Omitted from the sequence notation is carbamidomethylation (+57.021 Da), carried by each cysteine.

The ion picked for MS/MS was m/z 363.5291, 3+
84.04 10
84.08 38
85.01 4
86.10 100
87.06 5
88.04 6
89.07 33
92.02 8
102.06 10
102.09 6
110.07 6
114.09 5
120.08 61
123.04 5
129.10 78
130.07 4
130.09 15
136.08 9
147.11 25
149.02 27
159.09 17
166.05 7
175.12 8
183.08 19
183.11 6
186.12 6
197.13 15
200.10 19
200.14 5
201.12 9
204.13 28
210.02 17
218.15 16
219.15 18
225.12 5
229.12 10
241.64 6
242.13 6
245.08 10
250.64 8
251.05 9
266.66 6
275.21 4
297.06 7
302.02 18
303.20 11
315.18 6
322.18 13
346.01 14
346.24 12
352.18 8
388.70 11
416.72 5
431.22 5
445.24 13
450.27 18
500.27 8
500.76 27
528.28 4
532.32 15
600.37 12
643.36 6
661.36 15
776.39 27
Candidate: AQLDEWKAK
ID confidence: 0.99
Modified residues: none
Theoretical neutral mass: 1087.5662 Da
Share of listed intensity explained: 54%
Stretches of unproven order: A1-Q2
Peak identities:
84.04 10 (Imm-E-H2O)
84.08 38 (Imm-K-NH3)
85.01 4 (unknown)
86.10 100 (Imm-L/I)
87.06 5 (unknown)
88.04 6 (Imm-D)
89.07 33 (unknown)
92.02 8 (unknown)
102.06 10 (Imm-E)
102.09 6 (unknown)
110.07 6 (unknown)
114.09 5 (unknown)
120.08 61 (unknown)
123.04 5 (unknown)
129.10 78 (y1-H2O)
130.07 4 (unknown)
130.09 15 (y1-NH3)
136.08 9 (unknown)
147.11 25 (y1)
149.02 27 (unknown)
159.09 17 (Imm-W)
166.05 7 (unknown)
175.12 8 (unknown)
183.08 19 (b2-NH3)
183.11 6 (unknown)
186.12 6 (unknown)
197.13 15 (unknown)
200.10 19 (b2)
200.14 5 (y2-H2O)
201.12 9 (y2-NH3)
204.13 28 (unknown)
210.02 17 (unknown)
218.15 16 (y2)
219.15 18 (unknown)
225.12 5 (unknown)
229.12 10 (unknown)
241.64 6 (unknown)
242.13 6 (unknown)
245.08 10 (unknown)
250.64 8 (unknown)
251.05 9 (unknown)
266.66 6 (y4 2+)
275.21 4 (unknown)
297.06 7 (unknown)
302.02 18 (unknown)
303.20 11 (unknown)
315.18 6 (unknown)
322.18 13 (y5-H2O 2+)
346.01 14 (unknown)
346.24 12 (y3)
352.18 8 (unknown)
388.70 11 (y6 2+)
416.72 5 (unknown)
431.22 5 (unknown)
445.24 13 (y7 2+)
450.27 18 (unknown)
500.27 8 (y8-H2O 2+)
500.76 27 (y8-NH3 2+)
528.28 4 (unknown)
532.32 15 (y4)
600.37 12 (unknown)
643.36 6 (y5-H2O)
661.36 15 (y5)
776.39 27 (y6)
Another precursor seems to contribute: NTKSPLFVGK/3 at m/z 364.21, with 204.13 y2, 303.20 y3, 431.22 b4, 450.27 y4, 528.28 b5

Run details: The study's record names Homo sapiens and Mus musculus. The peptides result from digestion with trypsin. Instrument | Q Exactive.